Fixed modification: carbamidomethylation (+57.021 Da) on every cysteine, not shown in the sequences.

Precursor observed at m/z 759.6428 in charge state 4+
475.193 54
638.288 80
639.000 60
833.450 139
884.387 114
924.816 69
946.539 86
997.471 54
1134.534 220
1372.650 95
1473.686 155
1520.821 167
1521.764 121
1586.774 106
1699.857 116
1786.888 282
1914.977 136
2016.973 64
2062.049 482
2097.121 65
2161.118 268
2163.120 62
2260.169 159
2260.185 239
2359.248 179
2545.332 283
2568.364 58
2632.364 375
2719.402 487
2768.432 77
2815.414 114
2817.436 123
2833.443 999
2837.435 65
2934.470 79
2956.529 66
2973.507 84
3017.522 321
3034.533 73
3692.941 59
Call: TTNSSWVVVFKSLITTHHLM(ox)VYGNER [99%]
PTMs: oxidation on M20 | Elemental formula: C136H211N37O40S | Theoretical neutral mass: 3034.5335 Da | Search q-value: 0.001 | Protein: Phosphatidylinositol-binding clathrin assembly protein (Picalm, Q7M6Y3) | Protein's organism: Mus musculus | Neutral mass: 3034.542 Da
Marked peaks:
- y5, 638.288
- y7, 884.387
- y8, 997.471
- y9, 1134.534
- y11, 1372.650
- y12, 1473.686
- y13, 1586.774
- y14, 1699.857
- y15, 1786.888
- y16, 1914.977
- y16 3+, 639.000
- y17, 2062.049
- y18, 2161.118
- y19, 2260.185
- y20, 2359.248
- y21, 2545.332
- y22, 2632.364
- y23, 2719.402
- y24, 2833.443
- y25, 2934.470
- y18-CH4SO, 2097.121
- y22-CH4SO, 2568.364
- y24-H2O, 2815.414
- internal NSSW, 475.193

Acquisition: Taxonomy: Mus musculus. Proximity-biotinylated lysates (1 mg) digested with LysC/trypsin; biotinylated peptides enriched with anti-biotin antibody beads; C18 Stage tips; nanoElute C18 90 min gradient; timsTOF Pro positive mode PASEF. The peptides come from proteins digested with trypsin. Instrument: timsTOF Pro. Multiply charged fragments may be listed at their singly charged m/z, since the data were charge-deconvoluted.